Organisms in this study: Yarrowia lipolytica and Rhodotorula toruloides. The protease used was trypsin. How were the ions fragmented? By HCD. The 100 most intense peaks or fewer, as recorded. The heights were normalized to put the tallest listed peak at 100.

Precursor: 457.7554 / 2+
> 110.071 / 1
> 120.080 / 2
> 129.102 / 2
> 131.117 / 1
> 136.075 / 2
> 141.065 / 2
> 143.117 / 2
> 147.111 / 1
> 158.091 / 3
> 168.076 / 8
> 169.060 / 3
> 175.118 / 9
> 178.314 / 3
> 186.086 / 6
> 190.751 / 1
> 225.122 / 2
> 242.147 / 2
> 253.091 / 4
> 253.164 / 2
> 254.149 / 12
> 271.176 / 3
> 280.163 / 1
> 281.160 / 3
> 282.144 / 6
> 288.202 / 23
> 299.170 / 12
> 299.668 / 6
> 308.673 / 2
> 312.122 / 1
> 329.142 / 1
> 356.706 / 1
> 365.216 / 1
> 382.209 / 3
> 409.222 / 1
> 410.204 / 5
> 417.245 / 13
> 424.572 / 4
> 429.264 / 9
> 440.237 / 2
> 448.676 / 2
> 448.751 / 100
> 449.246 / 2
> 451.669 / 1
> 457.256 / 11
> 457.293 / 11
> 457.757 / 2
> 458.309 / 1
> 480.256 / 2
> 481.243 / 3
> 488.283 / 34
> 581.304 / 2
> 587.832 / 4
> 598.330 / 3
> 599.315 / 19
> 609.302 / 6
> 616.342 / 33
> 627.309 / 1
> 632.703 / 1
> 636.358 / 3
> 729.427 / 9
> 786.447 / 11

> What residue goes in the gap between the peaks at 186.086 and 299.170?
A gap of 113.084 fits leucine or isoleucine (L/I), residue mass 113.084.

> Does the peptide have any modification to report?
Modifications to report: none.

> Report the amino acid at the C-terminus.
Arginine, symbol R.

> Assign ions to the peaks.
[(175.12, "y1"), (288.20, "y2"), (417.25, "y3"), (488.28, "y4"), (616.34, "y5"), (308.67, "y5^2"), (729.43, "y6"), (365.22, "y6^2"), (786.45, "y7"), (186.09, "b2"), (299.17, "b3"), (627.31, "b6"), (598.33, "y5-H2O"), (599.32, "y5-NH3"), (299.67, "y5-H2O^2"), (356.71, "y6-NH3^2"), (168.08, "b2-H2O"), (169.06, "b2-NH3"), (281.16, "b3-H2O"), (282.14, "b3-NH3"), (409.22, "b4-H2O"), (410.20, "b4-NH3"), (480.26, "b5-H2O"), (481.24, "b5-NH3"), (609.30, "b6-H2O"), (158.09, "a2"), (271.18, "a3"), (448.75, "prec-H2O^2"), (449.25, "prec-NH3^2"), (457.76, "prec^2"), (242.15, "int. IQ")]

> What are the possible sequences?
QGIQAELR
Confidence: 99%

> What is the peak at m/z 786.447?
What appears at m/z 786.447 is y7, namely the last 7 residues (GIQAELR), charge 1+.

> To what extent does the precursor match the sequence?
m/z (calc) = 457.7563; error = -2.1 ppm.

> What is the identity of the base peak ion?
m/z 448.751 is prec-H2O^2: the whole peptide after loss of water.

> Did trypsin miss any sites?
None present.